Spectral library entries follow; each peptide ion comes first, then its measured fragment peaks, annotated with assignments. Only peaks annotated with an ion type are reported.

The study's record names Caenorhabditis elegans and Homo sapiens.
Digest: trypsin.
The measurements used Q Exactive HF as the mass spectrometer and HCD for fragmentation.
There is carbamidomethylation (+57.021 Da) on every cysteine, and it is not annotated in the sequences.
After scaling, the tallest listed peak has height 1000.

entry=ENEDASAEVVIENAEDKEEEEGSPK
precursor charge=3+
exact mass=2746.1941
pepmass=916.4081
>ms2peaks
199.144 [234] internal VV
201.087 [225] internal AE
201.123 [373] internal EV-CO
216.098 [380] a2
226.082 [1000] b2-H2O
226.155 [243] y2-H2O
227.066 [288] b2-NH3
229.118 [443] internal EV
244.093 [706] b2
244.166 [814] y2
245.076 [195] internal ED
288.119 [399] internal SAE
300.155 [304] internal AEV
328.186 [419] internal EVV
355.123 [291] b3-H2O
387.188 [516] internal KEE
388.220 [167] y4
470.151 [774] b4-H2O
517.258 [214] y5
541.185 [260] b5-H2O
731.317 [249] y13²⁺
775.337 [253] y7
795.839 [504] y14²⁺
852.392 [619] y15²⁺
901.915 [484] y16²⁺
904.383 [284] y8
951.455 [419] y17²⁺
1032.468 [359] y9
1051.485 [410] y19²⁺
1095.008 [696] y20²⁺
1130.524 [305] y21²⁺
1147.510 [253] y10
1276.561 [259] y11
1347.579 [238] y12
1444.611 [236] y13-NH3
1461.622 [494] y13
1590.701 [564] y14
1703.729 [472] y15
1802.803 [337] y16
//
Conf.: high

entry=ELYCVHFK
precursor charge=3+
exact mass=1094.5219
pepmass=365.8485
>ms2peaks
84.045 [167] immonium E-H2O
84.081 [189] immonium K-NH3
86.097 [915] immonium L/I
102.056 [77] a1
110.072 [216] immonium H
120.081 [127] immonium F
129.103 [231] y1-H2O
130.086 [157] y1-NH3
133.043 [37] immonium C(cam)
136.076 [1000] immonium Y
147.113 [256] y1
215.139 [101] a2
216.122 [73] y3²⁺
225.124 [37] b2-H2O
237.135 [81] internal VH
257.139 [34] internal HF-CO
276.172 [40] y2-H2O
285.135 [82] internal HF
294.181 [270] y2
324.101 [35] internal YC
337.159 [34] y5-NH3²⁺
345.673 [94] y5²⁺
397.166 [113] internal CVH
427.204 [58] y6²⁺
431.240 [118] y3
530.309 [70] y4
690.342 [106] y5
//
Conf.: high

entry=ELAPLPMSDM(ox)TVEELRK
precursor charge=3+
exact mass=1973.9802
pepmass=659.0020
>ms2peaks
147.113 [222] y1
215.139 [806] a2
225.124 [136] b2-H2O
243.134 [390] b2
416.300 [105] y3
431.158 [139] internal PMSD
612.302 [93] y10²⁺
674.390 [210] y5
677.819 [86] y11²⁺
694.349 [335] y12-CH4SO²⁺
717.342 [143] y12-H2O²⁺
726.348 [1000] y12²⁺
773.447 [84] y6
874.493 [92] y7
1223.594 [145] y10
1387.685 [132] y12-CH4SO
1451.710 [129] y12
//
Conf.: high

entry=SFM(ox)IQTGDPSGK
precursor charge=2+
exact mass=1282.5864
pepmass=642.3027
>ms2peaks
101.071 [371] immonium Q
120.081 [608] immonium F
129.102 [1000] y1-H2O
130.086 [530] y1-NH3
147.113 [940] y1
187.107 [426] y2-NH3
204.134 [268] y2
207.112 [378] a2
235.108 [199] b2
382.143 [216] b3
388.219 [893] y4
661.315 [192] y7
772.355 [471] y8-NH3
//
Conf.: high

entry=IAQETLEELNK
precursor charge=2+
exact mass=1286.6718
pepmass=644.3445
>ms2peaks
101.071 [596] immonium Q
102.056 [237] immonium E
129.103 [1000] y1-H2O
130.087 [372] y1-NH3
147.113 [983] y1
157.134 [528] a2
185.129 [615] b2
244.130 [160] y2-NH3
261.157 [351] y2
313.188 [140] b3
357.214 [795] y3-NH3
372.179 [112] internal LEE
374.241 [142] y3
503.284 [162] y4
543.278 [298] b5
632.329 [283] y5
745.412 [193] y6
846.463 [325] y7
975.495 [232] y8
1103.556 [111] y9
1174.594 [155] y10
//
Conf.: high